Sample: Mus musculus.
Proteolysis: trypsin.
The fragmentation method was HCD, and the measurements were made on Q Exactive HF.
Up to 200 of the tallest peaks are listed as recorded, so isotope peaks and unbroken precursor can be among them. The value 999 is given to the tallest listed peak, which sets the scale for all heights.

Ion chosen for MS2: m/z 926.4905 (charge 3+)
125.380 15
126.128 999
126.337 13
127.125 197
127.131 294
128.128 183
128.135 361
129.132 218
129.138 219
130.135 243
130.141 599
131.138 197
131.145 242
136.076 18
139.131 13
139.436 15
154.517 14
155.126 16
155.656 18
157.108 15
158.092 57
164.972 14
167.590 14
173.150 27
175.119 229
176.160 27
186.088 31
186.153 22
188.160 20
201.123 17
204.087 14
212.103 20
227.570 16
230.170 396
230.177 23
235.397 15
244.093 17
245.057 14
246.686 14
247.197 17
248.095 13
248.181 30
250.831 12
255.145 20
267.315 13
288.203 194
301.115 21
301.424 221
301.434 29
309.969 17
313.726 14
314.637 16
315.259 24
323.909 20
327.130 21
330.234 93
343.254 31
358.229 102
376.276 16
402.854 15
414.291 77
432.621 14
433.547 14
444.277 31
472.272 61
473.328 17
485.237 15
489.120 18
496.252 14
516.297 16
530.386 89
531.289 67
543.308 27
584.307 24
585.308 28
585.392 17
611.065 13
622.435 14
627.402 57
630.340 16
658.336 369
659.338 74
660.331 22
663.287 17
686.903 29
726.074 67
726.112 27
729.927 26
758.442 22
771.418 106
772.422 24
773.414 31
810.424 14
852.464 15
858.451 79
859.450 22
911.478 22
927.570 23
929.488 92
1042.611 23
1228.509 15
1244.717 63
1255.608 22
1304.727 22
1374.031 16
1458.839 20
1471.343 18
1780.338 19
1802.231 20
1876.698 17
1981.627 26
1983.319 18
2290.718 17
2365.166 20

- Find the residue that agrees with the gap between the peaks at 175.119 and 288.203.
  Delta = 113.084; match: leucine or isoleucine (L/I) (residue mass 113.084).

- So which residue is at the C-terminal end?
  R, that is, arginine.

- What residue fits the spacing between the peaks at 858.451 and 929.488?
  They sit 71.037 apart, and that matches alanine (A) (residue mass 71.037).

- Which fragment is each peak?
  175.119 = y1 +R, 288.203 = y2 +L, 531.289 = y4 +NE, 660.331 = y5 +E, 773.414 = y6 +L, 1244.717 = y8 +NK[TMT6plex], 1458.839 = y10 +TI, 729.927 = y10 2+, 358.229 = b1 +[TMT6plex]-Q, 472.272 = b2 +N, 543.308 = b3 +A, 658.336 = b4 +D, 771.418 = b5 +I, 858.451 = b6 +S, 929.488 = b7 +A, 157.108 = y1-H2O, 158.092 = y1-NH3, 911.478 = b7-H2O, 1255.608 = b10-CH4SO, 330.234 = a1, 444.277 = a2, 630.340 = a4, 186.088 = internal-NA, 201.123 = internal-IS, 244.093 = internal-QD, 301.115 = internal-NAD, 585.392 = internal-INK[TMT6plex], 230.170 = cleaved tag, 126.128 = reporter ion, 127.125 = reporter ion, 127.131 = reporter ion, 128.128 = reporter ion, 128.135 = reporter ion, 129.132 = reporter ion, 129.138 = reporter ion, 130.135 = reporter ion, 130.141 = reporter ion, 131.138 = reporter ion, 131.145 = reporter ion, 659.338 = b4 13C, 772.422 = b5 13C, 859.450 = b6 13C

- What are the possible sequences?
  [TMT6plex]-QNADISAM[Oxidation]QDTINK[TMT6plex]LENELR, probability 99%

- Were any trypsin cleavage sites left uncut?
  The peptide has 1, after K14.

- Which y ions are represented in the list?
  y1, y2, y4, y5, y6, y8 and y10.

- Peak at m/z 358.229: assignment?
  m/z 358.229 is due to b1, that is, the first residue (Q), charge 1+.

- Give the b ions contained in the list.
  b1, b2, b3, b4, b5, b6 and b7.